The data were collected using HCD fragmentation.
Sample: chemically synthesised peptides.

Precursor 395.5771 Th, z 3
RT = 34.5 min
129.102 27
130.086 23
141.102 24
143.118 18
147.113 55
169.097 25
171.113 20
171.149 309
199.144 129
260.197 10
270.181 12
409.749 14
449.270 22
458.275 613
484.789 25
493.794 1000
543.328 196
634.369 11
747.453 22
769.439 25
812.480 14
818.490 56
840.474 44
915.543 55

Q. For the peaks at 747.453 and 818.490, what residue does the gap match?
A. The gap equals 71.037 and corresponds to alanine (A), which has a residue mass of 71.037.

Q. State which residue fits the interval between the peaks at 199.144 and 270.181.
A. The distance between the peaks is 71.037, which fits the residue mass of alanine (A), 71.037.

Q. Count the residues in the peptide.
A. The peptide is 11 residues long.

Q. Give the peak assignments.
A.
* 129.10 = y(1)-H2O
* 130.09 = y(1)-NH3
* 141.10 = internal AP-CO
* 143.12 = internal VA-CO
* 147.11 = y(1)
* 169.10 = internal AP
* 171.11 = internal VA
* 171.15 = a(2)
* 199.14 = b(2)
* 260.20 = y(2)
* 270.18 = b(3)
* 409.75 = y(7)++
* 449.27 = y(8)-H2O++
* 458.28 = y(8)++
* 484.79 = y(9)-H2O++
* 493.79 = y(9)++
* 543.33 = y(10)++
* 634.37 = y(5)
* 747.45 = y(6)
* 818.49 = y(7)
* 915.54 = y(8)

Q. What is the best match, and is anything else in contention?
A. VVAPAIRMSLK
Reliability: confident, 99%
Runners-up: none

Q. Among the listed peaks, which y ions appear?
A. y1, y2, y5, y6, y7, y8, y9 and y10.